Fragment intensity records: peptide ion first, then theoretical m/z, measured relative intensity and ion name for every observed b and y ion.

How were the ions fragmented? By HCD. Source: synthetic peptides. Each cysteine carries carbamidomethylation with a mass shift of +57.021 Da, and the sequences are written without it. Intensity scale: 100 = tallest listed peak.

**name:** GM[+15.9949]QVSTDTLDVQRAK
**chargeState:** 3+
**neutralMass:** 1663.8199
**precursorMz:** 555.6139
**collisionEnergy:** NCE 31
147.113(5) y(1)
205.064(29) b(2)
218.150(2) y(2)
301.193(8) y(5)(2+)
333.123(20) b(3)
358.706(3) y(6)(2+)
374.251(5) y(3)
415.248(4) y(7)(2+)
432.191(5) b(4)
465.772(14) y(8)(2+)
502.310(14) y(4)
523.285(10) y(9)(2+)
573.809(17) y(10)(2+)
601.378(24) y(5)
617.325(100) y(11)(2+)
666.859(54) y(12)(2+)
716.405(41) y(6)
730.889(55) y(13)(2+)
829.489(14) y(7)
930.537(11) y(8)
1045.564(9) y(9)
1146.611(4) y(10)
1233.643(16) y(11)

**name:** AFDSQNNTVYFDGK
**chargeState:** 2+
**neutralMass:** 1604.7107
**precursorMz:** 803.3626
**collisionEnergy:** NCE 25
147.113(4) y(1)
204.134(30) y(2)
219.113(26) b(2)
319.161(38) y(3)
334.140(26) b(3)
421.172(11) b(4)
466.230(49) y(4)
549.230(8) b(5)
593.280(4) y(10)(2+)
629.293(100) y(5)
636.796(6) y(11)(2+)
663.273(6) b(6)
694.310(6) y(12)(2+)
728.361(21) y(6)
767.844(5) y(13)(2+)
777.316(6) b(7)
829.409(21) y(7)
878.364(6) b(8)
943.452(26) y(8)
977.432(8) b(9)
1057.495(57) y(9)
1140.496(6) b(10)
1185.553(18) y(10)
1272.585(28) y(11)
1287.564(2) b(11)
1387.612(37) y(12)
1402.591(3) b(12)

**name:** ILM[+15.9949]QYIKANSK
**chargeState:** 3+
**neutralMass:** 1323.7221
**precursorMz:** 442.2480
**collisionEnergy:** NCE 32
147.113(20) y(1)
227.175(18) b(2)
234.145(23) y(2)
348.188(25) y(3)
412.237(13) y(7)(2+)
419.225(66) y(4)
476.267(16) y(8)(2+)
547.320(81) y(5)
549.784(100) y(9)(2+)
606.326(61) y(10)(2+)
660.404(58) y(6)
823.467(76) y(7)
951.526(49) y(8)